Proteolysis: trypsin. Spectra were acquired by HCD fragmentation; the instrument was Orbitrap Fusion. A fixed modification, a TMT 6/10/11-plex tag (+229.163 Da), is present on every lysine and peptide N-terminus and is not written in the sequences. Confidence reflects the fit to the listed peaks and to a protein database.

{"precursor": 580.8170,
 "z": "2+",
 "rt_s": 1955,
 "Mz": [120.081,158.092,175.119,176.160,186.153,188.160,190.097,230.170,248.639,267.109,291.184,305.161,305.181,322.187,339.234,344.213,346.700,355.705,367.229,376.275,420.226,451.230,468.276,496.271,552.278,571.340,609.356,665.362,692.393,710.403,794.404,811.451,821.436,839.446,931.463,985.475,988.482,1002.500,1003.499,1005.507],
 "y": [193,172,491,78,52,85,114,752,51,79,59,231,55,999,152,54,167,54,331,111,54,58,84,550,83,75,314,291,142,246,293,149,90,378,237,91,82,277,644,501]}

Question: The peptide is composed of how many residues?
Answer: Peptide length = 7 residues.

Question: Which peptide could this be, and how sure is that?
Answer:
1. HELTEFR - almost certain, 99%

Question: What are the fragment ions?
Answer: y1 175.119, y2 322.187, y3 451.230, y4 552.278, y5 665.362, y6 794.404, b1 367.229, b2 496.271, b3 609.356, b4 710.403, b4^2 355.705, b5 839.446, b5^2 420.226, y1-17 158.092, y2-17 305.161, b4-18 692.393, b4-18^2 346.700, b5-18 821.436, a1 339.234, a2 468.276, a5 811.451, F immonium 120.081, intact tag 230.170